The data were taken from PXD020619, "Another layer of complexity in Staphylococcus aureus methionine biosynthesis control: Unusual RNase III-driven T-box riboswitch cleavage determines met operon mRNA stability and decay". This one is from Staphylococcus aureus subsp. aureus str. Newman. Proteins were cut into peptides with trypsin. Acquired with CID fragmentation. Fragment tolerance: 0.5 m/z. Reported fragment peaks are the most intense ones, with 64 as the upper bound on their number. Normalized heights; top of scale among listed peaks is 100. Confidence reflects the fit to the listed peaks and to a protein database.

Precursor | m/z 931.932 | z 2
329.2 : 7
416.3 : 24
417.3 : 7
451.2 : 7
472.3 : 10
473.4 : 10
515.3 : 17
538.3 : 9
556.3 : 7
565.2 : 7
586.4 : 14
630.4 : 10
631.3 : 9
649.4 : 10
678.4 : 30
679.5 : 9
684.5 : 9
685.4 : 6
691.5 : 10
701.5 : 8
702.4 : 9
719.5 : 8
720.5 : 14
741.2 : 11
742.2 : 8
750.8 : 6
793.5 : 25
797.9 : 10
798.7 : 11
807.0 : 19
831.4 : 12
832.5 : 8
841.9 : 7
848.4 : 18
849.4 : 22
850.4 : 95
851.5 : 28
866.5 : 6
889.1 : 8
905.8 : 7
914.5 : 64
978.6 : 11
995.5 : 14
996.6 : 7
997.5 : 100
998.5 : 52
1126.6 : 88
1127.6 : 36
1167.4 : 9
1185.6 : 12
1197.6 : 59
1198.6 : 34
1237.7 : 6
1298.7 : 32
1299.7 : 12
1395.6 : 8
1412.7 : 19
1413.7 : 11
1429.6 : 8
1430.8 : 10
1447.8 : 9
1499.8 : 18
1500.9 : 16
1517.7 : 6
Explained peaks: 329.2 y3; 416.3 y4; 515.3 y5; 678.4 y6; 793.5 y7; 850.4 y8; 997.5 y9; 1126.6 y10; 1197.6 y11; 1298.7 y12; 1412.7 y13; 1499.8 y14; 807.0 y15^2; 451.2 b4; 565.2 b5; 866.5 b8; 1185.6 b11; 1447.8 b13; 1395.6 y13-17; 649.4 b6-17; 719.5 b7-18; 720.5 b7-17; 848.4 b8-18; 849.4 b8-17; 995.5 b9-18; 1429.6 b13-18; 1430.8 b13-17; 1517.7 b14-17; 417.3 y4 M+1; 679.5 y6 M+1; 851.5 y8 M+1; 998.5 y9 M+1; 1127.6 y10 M+1; 1198.6 y11 M+1; 1299.7 y12 M+1; 1413.7 y13 M+1; 1500.9 y14 M+1
Best hit: YSISNTAEFGDYVSGPR (confidence 99%)
Chemical formula: C82H119N21O29
Intensity explained: 75%
Bond coverage: 13 of 16
From protein: Ketol-acid reductoisomerase (NADP(+)) (ilvC, A6QIQ2)